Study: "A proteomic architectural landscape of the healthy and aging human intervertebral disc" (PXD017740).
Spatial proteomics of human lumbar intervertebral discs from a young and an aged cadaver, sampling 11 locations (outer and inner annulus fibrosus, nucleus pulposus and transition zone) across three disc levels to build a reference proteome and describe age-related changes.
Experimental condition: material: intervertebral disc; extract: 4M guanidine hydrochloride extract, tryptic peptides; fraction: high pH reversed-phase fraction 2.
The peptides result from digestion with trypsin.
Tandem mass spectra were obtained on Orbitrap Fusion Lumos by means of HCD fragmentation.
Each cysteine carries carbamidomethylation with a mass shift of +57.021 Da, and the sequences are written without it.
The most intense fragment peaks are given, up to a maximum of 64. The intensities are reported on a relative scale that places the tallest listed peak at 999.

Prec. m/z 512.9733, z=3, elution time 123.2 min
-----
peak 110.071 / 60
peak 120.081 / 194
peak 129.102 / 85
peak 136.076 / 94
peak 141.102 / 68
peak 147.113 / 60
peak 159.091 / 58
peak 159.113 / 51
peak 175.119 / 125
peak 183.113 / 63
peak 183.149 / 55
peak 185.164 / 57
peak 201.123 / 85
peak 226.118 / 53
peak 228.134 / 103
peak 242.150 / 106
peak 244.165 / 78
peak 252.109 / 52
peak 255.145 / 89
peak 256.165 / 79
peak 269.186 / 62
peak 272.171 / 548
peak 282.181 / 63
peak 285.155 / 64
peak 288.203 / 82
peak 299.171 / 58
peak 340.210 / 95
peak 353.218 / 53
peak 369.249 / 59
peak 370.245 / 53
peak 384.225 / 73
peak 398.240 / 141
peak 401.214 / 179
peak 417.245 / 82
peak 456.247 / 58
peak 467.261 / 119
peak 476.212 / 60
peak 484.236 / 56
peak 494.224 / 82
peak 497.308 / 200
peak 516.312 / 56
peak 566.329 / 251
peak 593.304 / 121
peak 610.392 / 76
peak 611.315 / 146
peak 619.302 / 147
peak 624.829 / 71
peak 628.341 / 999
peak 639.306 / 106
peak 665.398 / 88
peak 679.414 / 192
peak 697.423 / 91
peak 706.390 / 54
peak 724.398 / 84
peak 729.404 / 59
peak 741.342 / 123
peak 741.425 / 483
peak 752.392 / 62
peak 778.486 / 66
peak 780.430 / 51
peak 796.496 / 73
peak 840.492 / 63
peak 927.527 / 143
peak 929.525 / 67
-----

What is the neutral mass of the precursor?
Taking the proton mass 1.00728 off the m/z and then multiplying by 3 gives 1535.898 Da.

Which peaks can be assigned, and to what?
175.12 y1
183.11 int IS-H2O
201.12 int IS
228.13 int IN
242.15 b2
255.15 y2-NH3
256.17 int GVV
272.17 y2
285.16 int QGV
299.17 b3
369.25 int GVVI
370.25 a4
384.23 int QGVV
398.24 b4
401.21 y3
497.31 b5
610.39 b6
611.32 y5-NH3
628.34 y5
679.41 b7-H2O
697.42 b7
724.40 y6-NH3
741.43 y6
778.49 b8-H2O
796.50 b8
840.49 y7
927.53 y8

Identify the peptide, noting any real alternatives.
IQGVVISVINLEPR
Confidence in the match: confident

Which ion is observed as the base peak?
m/z 628.341 represents y5, namely the last 5 residues (NLEPR), charge 1+.

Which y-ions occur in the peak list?
y1, y2, y3, y5, y6, y7 and y8.

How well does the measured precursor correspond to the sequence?
Expected m/z 512.9751; deviation -3.5 ppm.

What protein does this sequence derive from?
Cartilage intermediate layer protein 1 (CILP, O75339), residues 770 to 783.